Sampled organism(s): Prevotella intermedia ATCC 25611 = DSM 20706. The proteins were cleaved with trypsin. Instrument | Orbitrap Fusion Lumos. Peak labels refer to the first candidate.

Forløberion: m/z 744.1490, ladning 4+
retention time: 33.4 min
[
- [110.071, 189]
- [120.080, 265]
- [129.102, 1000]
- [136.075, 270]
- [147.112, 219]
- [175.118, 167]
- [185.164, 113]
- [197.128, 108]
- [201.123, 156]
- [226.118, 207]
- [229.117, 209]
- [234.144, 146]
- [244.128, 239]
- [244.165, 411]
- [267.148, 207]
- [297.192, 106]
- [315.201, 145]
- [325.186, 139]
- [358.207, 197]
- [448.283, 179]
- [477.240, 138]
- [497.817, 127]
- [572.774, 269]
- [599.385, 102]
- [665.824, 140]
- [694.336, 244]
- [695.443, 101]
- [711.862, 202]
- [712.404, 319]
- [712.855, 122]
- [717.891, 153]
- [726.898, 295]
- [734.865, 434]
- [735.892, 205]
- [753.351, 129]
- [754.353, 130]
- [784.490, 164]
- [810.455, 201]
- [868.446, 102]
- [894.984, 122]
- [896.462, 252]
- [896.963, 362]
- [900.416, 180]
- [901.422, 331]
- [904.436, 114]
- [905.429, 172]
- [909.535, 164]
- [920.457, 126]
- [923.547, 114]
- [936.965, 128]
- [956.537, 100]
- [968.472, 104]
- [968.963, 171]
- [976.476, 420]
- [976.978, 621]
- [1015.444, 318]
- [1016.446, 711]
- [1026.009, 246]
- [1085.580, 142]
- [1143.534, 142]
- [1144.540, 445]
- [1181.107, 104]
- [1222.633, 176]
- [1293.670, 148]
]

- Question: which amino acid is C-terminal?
  Residue: lysine (K).

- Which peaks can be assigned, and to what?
  147.11 is y1, 244.17 is y2, 358.21 is y3, 599.39 is y5, 956.54 is y8, 1085.58 is y9, 1222.63 is y10, 1293.67 is y11, 896.46 is y16^2+, 976.48 is y17^2+, 1026.01 is y18^2+, 229.12 is b2, 923.55 is b8, 129.10 is y1-H2O, 201.12 is a2, 110.07 is immonium H, 896.96 is y16^2+ iso1, 976.98 is y17^2+ iso1

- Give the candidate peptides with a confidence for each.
  1. LDEKKPVIVC(+57.02)GDLNVAHEEIDLKNPK | very high, 99%

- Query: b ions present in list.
  b2 and b8.

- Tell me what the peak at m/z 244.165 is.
  The ion y2 accounts for m/z 244.165: the last 2 residues (PK), charge 1+.

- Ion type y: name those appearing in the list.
  y1, y2, y3, y5, y8, y9, y10, y11, y16, y17 and y18.

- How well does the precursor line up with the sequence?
  Using the theoretical m/z of 744.1483, one obtains an error of +0.9 ppm.